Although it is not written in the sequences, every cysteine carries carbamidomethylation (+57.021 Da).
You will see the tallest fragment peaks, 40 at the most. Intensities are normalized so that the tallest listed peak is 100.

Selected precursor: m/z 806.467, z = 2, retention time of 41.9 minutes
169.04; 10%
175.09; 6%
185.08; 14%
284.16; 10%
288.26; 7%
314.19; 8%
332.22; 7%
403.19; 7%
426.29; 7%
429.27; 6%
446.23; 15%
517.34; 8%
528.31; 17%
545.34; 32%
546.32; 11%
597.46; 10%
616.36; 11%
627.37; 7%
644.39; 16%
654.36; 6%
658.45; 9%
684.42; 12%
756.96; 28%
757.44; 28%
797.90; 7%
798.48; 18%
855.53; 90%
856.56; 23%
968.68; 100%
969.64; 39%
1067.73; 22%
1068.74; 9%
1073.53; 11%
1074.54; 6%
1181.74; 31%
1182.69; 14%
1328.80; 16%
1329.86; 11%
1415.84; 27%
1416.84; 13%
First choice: VPSFNVIGNSPLVLR (99%)
Modified residues: none; Intensity explained: 87%; Cleavages seen: 12 of 14; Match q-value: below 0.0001; Protein match: 5-formaminoimidazole-4-carboxamide-1-(beta)-D-ribofuranosyl 5'-monophosphate synthetase (purP, A9A1D3); Position in protein: 230-244; Protein's organism: Nitrosopumilus maritimus
Assignments: a2 (169.04), y1 (175.09), b3 (284.16), y2 (288.26), a4 (403.19), a5 (517.34), b5-NH3 (528.31), b5 (545.34), b5 13C (546.32), y5 (597.46), a6 (616.36), b6-NH3 (627.37), b6 (644.39), y6 (684.42), y14²⁺ (756.96), b7 (757.44), y7 (798.48), y8 (855.53), y8 13C (856.56), y9 (968.68), y9 13C (969.64), y10 (1067.73), y10 13C (1068.74), y11 (1181.74), y11 13C (1182.69), y12 (1328.80), y12 13C (1329.86), y13 (1415.84), y13 13C (1416.84)

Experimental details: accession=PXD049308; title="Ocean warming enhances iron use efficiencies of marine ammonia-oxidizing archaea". The sample is from Nitrosopumilus maritimus SCM1. Digestion was done with trypsin. Source instrument: Orbitrap Fusion. Fragments were measured at unit resolution, so match them within 0.5 m/z.